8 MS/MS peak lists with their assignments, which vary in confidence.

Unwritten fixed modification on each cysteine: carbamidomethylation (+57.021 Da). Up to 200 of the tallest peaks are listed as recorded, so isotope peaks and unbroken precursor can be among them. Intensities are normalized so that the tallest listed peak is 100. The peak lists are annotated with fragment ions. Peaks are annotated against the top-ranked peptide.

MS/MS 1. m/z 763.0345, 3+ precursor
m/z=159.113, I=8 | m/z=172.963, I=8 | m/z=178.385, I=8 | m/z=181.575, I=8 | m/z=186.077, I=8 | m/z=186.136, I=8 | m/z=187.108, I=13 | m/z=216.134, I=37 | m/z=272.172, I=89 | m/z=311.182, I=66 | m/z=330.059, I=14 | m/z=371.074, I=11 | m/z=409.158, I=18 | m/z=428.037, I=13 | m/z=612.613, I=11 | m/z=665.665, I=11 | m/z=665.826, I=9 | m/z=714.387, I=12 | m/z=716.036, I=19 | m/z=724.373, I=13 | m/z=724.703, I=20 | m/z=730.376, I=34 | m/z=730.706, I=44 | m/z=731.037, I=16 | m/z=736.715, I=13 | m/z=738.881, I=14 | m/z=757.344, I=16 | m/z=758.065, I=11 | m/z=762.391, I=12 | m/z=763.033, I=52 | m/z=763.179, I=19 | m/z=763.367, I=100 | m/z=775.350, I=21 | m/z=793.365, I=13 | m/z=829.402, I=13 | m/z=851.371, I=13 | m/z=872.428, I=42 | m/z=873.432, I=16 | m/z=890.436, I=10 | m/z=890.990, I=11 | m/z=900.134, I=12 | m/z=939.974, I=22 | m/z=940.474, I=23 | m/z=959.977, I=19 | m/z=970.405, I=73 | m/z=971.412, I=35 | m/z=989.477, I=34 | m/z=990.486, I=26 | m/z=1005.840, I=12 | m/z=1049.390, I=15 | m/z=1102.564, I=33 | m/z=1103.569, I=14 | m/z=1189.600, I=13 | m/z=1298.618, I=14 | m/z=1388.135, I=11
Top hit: no peptide assigned

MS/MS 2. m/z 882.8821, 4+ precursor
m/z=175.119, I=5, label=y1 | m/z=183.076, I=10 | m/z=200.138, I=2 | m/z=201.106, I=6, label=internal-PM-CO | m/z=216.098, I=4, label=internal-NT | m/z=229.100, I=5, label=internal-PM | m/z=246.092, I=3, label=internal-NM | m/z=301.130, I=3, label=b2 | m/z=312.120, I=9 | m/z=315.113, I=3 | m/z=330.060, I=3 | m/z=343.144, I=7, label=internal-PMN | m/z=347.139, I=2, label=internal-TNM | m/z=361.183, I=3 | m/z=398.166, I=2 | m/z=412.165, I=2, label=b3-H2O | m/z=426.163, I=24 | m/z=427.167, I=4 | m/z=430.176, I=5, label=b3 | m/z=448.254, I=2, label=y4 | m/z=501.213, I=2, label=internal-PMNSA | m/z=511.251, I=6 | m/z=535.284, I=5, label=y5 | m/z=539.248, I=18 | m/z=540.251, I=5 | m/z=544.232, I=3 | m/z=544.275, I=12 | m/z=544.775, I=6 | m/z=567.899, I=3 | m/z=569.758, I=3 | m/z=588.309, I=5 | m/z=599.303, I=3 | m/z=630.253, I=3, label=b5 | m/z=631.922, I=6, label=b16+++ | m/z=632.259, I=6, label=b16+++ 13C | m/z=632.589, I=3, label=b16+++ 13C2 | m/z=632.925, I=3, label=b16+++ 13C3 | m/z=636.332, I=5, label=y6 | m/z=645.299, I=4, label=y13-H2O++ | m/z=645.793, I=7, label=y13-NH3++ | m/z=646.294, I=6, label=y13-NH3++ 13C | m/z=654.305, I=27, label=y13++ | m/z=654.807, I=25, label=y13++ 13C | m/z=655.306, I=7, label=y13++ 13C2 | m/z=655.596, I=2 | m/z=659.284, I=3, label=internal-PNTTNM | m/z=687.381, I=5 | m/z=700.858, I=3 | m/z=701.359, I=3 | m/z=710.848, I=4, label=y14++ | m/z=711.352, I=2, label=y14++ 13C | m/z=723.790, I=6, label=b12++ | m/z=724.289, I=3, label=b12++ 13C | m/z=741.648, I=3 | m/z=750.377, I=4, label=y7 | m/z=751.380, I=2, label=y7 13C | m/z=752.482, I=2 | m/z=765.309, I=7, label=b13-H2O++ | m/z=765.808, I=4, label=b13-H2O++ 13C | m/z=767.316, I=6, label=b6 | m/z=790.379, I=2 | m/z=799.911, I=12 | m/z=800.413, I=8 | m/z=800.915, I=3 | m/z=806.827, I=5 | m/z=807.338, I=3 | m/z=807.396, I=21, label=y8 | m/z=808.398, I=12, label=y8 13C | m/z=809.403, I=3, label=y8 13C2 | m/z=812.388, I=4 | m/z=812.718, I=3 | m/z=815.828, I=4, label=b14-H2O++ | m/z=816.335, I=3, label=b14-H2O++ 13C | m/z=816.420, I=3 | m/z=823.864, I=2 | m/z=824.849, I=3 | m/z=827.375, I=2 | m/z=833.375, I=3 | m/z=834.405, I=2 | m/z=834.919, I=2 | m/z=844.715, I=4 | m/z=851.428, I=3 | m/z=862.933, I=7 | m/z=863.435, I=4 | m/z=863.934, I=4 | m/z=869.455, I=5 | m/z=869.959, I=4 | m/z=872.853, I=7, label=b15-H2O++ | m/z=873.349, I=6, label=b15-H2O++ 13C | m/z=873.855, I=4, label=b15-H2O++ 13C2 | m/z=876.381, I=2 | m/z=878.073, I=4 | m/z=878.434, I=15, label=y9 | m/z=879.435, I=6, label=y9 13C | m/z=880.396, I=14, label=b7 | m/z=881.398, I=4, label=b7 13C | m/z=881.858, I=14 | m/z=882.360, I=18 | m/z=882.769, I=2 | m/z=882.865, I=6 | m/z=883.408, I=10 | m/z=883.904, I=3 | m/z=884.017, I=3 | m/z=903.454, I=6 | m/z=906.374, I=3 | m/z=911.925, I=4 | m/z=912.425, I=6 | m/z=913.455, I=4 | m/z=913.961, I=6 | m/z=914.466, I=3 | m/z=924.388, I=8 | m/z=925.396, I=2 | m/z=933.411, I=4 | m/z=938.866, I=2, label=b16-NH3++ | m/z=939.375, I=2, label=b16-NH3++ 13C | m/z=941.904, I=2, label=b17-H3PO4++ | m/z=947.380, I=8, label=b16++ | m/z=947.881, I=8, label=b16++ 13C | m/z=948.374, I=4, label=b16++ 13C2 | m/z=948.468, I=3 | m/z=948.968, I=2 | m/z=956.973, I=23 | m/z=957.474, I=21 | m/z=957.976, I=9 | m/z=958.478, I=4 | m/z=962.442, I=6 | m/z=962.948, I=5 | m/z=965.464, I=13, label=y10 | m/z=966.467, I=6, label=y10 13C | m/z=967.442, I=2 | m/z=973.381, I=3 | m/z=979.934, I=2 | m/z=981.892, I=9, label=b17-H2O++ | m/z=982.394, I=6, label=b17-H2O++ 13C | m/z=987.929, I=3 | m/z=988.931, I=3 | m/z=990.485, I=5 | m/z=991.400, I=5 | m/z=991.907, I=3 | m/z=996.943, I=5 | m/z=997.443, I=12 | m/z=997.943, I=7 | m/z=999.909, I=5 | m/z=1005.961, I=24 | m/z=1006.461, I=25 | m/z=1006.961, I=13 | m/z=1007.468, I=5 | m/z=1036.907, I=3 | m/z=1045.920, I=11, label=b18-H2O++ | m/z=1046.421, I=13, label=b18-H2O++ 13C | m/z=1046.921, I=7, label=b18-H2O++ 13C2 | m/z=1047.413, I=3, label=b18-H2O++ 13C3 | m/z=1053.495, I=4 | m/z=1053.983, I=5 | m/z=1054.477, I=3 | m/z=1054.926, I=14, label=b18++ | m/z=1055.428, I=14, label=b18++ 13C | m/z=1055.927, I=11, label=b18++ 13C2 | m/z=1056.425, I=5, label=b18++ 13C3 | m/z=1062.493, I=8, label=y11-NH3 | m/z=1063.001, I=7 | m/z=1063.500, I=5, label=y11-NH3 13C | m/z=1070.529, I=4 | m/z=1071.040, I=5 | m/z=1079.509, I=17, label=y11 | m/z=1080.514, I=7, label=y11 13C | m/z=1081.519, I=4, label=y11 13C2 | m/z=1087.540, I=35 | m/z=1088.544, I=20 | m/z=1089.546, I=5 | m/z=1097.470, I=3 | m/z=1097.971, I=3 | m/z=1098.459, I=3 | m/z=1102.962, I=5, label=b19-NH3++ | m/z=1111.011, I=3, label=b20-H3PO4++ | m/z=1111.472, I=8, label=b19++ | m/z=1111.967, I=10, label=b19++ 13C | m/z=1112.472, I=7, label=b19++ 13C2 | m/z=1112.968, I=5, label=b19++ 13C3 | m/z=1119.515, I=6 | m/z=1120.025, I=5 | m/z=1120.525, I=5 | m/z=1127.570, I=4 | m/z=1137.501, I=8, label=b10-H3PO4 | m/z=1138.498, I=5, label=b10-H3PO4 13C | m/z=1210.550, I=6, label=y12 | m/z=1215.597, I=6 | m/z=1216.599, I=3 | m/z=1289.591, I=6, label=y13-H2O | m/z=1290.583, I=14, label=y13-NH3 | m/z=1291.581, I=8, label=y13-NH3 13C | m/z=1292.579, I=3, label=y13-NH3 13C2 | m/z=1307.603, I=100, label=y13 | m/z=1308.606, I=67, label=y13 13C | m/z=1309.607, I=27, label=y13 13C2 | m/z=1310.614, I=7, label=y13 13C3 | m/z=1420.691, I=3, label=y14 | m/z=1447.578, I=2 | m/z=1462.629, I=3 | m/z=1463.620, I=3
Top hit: HYEEAHISTS[+79.9663]PNTTNMSQIPMNSAGNTSSSVR
Assignment confidence: 0.70
Next best: HYEEAHIS[+79.9663]TSPNTTNMSQIPMNSAGNTSSSVR (0.15); HYEEAHIST[+79.9663]SPNTTNMSQIPMNSAGNTSSSVR (0.10)
The doubt is over which residue is modified.

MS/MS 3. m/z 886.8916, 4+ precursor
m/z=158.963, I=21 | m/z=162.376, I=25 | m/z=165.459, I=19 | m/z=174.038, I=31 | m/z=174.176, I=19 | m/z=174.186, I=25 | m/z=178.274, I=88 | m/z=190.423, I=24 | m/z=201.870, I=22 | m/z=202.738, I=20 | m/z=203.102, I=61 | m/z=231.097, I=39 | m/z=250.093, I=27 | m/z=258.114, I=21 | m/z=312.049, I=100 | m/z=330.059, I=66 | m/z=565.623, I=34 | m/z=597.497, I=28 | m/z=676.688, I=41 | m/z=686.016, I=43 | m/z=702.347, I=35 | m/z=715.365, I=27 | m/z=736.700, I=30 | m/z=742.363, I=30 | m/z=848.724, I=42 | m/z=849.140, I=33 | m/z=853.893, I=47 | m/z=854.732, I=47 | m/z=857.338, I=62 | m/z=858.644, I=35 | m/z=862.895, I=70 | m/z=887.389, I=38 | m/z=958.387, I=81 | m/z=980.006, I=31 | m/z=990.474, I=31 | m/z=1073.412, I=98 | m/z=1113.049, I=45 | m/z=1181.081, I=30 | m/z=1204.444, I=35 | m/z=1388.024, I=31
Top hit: not identified

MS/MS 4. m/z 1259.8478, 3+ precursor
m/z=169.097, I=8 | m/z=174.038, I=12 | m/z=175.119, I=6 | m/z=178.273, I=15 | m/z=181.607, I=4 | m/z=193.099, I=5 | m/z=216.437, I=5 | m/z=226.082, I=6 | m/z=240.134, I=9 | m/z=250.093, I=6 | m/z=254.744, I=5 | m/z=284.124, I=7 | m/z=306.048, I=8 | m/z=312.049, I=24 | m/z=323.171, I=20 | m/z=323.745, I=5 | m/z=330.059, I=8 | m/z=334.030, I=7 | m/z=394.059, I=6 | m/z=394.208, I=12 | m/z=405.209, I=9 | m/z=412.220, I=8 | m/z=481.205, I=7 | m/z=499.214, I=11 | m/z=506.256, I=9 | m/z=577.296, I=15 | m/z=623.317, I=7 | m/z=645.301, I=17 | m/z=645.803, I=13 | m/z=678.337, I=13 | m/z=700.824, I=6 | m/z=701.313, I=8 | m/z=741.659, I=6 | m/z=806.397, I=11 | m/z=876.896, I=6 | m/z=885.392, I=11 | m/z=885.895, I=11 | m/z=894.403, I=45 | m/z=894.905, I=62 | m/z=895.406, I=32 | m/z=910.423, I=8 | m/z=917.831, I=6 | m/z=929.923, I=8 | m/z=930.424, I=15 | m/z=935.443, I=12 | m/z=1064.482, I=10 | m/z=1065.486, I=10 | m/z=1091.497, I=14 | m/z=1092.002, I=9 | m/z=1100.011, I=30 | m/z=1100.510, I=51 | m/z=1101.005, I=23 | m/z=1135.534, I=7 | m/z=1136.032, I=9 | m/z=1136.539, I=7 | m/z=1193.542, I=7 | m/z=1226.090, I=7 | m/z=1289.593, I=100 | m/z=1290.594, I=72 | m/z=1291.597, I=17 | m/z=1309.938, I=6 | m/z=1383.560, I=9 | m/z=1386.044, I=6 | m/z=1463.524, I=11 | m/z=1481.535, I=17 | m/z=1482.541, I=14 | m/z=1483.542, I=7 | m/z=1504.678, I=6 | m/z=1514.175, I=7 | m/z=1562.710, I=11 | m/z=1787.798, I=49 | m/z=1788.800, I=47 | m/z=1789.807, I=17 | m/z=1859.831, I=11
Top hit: none found

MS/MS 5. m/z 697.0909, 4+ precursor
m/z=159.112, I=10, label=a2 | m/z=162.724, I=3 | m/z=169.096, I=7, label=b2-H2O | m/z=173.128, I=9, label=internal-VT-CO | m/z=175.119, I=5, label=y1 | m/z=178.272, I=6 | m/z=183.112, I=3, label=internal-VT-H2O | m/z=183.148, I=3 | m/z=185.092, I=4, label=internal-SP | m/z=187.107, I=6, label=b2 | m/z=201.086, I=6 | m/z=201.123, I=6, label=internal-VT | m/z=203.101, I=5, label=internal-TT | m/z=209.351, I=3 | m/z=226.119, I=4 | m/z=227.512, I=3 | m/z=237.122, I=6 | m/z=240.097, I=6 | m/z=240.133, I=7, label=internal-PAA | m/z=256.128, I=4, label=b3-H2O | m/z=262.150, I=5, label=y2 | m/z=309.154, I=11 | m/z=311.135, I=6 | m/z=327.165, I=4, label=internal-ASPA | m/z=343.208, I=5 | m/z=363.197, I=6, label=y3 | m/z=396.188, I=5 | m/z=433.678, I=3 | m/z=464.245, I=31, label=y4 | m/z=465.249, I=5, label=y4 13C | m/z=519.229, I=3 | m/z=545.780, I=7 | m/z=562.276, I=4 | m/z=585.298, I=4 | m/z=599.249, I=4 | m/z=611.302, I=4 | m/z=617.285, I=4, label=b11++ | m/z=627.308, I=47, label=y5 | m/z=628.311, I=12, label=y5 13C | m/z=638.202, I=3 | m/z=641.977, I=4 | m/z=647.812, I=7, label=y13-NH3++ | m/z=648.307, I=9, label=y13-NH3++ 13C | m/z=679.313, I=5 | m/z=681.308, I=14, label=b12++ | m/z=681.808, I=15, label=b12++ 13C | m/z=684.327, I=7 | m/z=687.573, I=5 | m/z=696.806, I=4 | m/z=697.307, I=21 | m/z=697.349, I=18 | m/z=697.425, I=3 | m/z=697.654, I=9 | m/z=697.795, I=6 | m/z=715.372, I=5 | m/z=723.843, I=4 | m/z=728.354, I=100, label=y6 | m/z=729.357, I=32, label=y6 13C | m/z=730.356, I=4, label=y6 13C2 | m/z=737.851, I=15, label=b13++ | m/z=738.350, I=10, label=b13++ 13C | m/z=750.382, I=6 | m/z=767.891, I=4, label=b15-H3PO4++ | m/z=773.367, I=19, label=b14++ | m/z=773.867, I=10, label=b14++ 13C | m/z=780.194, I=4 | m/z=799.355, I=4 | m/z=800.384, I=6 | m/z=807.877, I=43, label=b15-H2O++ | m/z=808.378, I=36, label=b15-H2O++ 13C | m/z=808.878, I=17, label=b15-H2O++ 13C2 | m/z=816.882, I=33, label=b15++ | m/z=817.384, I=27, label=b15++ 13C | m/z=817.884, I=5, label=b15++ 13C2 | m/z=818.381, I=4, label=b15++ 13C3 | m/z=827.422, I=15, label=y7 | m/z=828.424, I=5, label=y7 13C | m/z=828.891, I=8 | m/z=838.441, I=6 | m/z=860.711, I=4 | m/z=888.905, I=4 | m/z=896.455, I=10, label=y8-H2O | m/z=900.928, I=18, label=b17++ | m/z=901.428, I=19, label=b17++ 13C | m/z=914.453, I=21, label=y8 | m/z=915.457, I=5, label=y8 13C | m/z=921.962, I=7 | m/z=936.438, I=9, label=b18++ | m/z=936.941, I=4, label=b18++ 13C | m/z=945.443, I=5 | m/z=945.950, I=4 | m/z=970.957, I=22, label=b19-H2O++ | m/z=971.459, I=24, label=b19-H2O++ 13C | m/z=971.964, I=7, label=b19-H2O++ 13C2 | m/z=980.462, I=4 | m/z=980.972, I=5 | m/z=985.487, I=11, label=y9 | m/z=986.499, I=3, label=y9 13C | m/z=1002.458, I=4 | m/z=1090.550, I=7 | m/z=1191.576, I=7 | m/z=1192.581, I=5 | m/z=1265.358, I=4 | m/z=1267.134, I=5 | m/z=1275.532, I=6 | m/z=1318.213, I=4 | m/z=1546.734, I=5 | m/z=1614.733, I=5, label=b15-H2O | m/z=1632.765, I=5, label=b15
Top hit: SVSS[+79.9663]PTKIHSEQLASPAASVTYTTSR
Assignment confidence: 0.45
Next best: SVS[+79.9663]SPTKIHSEQLASPAASVTYTTSR (0.25); SVSSPTKIHS[+79.9663]EQLASPAASVTYTTSR (0.20); SVSSPT[+79.9663]KIHSEQLASPAASVTYTTSR (0.05)
The doubt is over which residue is modified.

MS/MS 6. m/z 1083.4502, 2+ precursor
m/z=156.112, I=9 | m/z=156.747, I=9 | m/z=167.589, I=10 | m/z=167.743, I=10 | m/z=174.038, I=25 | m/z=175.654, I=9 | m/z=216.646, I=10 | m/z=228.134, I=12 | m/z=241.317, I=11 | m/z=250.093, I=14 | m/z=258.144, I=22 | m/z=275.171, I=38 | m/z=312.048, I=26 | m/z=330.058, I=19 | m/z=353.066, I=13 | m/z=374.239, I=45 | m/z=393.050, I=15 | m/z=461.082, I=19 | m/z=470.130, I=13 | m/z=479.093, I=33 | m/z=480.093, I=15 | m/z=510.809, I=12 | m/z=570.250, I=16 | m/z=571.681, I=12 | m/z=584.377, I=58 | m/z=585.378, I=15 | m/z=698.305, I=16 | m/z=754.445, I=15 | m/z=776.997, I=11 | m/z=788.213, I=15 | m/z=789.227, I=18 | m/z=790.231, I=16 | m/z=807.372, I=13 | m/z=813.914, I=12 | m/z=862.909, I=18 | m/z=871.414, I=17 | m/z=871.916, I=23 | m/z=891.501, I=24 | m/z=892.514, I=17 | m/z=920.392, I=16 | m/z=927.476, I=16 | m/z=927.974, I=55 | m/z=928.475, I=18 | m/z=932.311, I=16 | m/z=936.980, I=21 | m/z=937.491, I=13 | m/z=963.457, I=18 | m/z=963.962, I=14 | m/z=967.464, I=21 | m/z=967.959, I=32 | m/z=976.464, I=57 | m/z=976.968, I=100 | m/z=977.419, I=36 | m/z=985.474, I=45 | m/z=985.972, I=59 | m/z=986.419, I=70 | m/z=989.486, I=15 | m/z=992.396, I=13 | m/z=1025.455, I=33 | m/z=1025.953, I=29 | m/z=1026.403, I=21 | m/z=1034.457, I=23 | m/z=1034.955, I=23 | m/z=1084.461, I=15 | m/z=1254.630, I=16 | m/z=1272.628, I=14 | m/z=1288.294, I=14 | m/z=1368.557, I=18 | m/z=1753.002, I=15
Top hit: none found

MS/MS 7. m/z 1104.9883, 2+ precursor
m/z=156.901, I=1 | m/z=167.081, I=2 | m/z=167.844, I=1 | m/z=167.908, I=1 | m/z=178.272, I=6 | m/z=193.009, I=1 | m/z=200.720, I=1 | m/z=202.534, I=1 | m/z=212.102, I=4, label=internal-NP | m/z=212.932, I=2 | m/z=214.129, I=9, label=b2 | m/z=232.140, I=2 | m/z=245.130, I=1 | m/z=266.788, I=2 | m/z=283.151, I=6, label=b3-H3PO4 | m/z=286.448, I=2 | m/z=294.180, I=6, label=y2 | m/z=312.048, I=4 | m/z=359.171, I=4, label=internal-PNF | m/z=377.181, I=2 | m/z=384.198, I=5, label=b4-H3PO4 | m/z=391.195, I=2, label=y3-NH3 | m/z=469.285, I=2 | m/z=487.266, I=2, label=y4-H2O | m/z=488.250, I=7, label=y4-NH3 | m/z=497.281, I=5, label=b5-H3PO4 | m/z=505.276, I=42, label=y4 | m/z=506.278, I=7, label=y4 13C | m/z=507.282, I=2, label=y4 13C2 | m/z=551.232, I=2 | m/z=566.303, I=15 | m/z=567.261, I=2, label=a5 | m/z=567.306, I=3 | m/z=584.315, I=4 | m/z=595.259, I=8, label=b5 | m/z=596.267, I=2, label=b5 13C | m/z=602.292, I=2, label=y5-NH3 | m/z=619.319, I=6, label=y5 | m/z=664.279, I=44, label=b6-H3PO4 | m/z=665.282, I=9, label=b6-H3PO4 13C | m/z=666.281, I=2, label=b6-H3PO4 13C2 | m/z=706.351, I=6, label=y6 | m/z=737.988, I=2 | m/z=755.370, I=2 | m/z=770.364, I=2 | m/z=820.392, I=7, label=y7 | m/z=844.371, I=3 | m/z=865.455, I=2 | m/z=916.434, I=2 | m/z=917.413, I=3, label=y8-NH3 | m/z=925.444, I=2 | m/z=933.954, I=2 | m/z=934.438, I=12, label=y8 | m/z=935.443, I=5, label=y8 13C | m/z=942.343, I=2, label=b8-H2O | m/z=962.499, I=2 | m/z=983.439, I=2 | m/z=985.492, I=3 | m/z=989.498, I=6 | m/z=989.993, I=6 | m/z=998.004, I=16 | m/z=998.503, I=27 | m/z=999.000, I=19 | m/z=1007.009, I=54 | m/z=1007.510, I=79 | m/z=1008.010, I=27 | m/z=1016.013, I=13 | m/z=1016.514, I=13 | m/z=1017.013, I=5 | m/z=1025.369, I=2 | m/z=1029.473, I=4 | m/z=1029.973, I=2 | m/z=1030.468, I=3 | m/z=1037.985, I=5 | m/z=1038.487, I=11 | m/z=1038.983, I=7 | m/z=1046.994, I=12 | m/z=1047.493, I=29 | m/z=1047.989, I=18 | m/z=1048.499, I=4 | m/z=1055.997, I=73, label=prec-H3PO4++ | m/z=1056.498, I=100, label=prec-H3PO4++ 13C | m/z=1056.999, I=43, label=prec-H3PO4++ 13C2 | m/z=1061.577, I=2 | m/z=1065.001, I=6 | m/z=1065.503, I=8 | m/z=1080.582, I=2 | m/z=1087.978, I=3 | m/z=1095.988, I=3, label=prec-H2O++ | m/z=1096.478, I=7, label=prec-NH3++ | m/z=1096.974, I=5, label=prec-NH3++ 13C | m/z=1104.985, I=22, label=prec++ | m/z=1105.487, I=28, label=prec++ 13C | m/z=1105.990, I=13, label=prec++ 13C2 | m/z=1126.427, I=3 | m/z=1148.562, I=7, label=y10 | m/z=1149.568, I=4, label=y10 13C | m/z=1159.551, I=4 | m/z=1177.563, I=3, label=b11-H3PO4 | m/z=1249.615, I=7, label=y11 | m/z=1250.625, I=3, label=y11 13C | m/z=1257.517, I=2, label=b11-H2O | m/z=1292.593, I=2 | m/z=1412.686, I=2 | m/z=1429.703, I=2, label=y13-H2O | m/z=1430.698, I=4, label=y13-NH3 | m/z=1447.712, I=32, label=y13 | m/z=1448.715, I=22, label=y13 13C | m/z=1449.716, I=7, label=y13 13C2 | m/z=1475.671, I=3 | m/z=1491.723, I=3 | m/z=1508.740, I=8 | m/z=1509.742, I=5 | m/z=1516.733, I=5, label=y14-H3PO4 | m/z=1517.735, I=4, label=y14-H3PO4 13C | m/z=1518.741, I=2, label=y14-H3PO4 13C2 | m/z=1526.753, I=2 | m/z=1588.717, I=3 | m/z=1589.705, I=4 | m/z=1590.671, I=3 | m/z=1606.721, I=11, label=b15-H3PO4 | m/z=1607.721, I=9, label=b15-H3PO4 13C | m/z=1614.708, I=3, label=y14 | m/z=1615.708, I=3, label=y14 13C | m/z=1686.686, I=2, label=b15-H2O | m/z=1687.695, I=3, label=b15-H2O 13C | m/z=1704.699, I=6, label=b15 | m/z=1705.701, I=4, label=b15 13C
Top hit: RGS[+79.9663]TIS[+79.9663]PTTTINNSNPNFK
Assignment confidence: 0.85
Next best: RGST[+79.9663]IS[+79.9663]PTTTINNSNPNFK (0.10)
The doubt is over which residue is modified.

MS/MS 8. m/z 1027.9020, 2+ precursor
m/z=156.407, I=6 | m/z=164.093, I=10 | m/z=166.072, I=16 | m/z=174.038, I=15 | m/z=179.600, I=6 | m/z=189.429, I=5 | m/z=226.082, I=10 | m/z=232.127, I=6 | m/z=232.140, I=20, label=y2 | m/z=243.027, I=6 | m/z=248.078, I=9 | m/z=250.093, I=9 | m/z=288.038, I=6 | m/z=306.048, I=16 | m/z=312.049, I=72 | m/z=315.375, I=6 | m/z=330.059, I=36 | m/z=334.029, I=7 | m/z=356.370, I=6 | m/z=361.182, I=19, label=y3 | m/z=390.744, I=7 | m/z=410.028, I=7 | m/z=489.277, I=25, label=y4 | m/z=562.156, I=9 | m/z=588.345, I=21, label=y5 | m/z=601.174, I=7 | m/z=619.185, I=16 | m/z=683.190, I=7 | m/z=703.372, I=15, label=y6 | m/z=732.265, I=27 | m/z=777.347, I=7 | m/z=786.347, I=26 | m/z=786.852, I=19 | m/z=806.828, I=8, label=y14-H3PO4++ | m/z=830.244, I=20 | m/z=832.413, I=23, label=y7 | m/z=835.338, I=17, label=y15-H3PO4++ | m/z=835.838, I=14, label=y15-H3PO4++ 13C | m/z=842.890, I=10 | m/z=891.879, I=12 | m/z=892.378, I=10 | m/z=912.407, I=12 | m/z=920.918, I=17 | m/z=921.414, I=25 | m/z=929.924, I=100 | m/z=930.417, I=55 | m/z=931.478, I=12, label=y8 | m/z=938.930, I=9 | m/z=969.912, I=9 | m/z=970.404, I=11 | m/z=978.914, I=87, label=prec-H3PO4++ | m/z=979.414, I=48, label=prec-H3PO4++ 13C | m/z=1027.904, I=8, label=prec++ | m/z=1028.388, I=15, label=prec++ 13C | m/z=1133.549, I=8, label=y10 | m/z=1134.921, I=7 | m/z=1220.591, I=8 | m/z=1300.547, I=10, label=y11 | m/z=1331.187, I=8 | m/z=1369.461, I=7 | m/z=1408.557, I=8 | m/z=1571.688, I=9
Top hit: SSIGS[+79.9663]QDS[+79.9663]SDVEDVKEGR
Assignment confidence: 0.90

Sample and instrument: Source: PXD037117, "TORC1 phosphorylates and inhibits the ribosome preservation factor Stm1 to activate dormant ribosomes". The study covers Saccharomyces cerevisiae and Homo sapiens. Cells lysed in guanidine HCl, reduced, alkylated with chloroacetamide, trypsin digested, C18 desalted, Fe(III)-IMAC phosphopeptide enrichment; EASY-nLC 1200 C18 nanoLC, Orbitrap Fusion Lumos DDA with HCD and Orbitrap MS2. The instrument was Orbitrap Fusion Lumos.